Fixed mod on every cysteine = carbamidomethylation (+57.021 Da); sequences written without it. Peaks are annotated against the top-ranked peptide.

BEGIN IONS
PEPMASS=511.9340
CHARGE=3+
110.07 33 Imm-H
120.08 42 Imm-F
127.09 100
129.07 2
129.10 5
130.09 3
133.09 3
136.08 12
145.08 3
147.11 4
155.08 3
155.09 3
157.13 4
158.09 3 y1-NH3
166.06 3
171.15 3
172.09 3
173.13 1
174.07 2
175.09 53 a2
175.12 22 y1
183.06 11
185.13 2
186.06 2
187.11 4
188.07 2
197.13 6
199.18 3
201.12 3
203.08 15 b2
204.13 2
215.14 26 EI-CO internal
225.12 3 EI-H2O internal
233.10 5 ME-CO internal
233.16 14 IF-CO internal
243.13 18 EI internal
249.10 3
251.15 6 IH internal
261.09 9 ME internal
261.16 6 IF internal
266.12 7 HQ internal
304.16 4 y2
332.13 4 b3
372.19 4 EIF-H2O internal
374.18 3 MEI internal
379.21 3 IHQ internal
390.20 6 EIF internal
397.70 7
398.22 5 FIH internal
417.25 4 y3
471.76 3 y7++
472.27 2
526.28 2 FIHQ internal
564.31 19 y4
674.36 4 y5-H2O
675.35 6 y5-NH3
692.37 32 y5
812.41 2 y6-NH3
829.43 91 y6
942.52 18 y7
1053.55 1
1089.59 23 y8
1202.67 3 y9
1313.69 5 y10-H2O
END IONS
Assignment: AMEIFIHQFLER
P(correct): 99%
Mods: none
Elemental formula: C71H108N18O18S
Mass error: -0.5 ppm
Cleavages seen: 10 of 11
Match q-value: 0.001
Source protein: Leucine carboxyl methyltransferase 1 (LOC118278292, A0A2H1WG20)
Residues: 63-74
Precursor neutral mass: 1532.780 Da
Order not shown by the fragments: A1-M2

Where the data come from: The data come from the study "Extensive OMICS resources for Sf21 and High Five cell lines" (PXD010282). Species listed for the study: Spodoptera frugiperda and Trichoplusia ni. Sample details: strain: Sf21; material: cells; extract: tryptic peptides, high pH reversed-phase prefractionated; method: MaxQuant Andromeda peak list, HCD FTMS. Proteins were proteolysed with trypsin. The peak lists were processed by MaxQuant, which moves fragments of known charge to their 1+ m/z.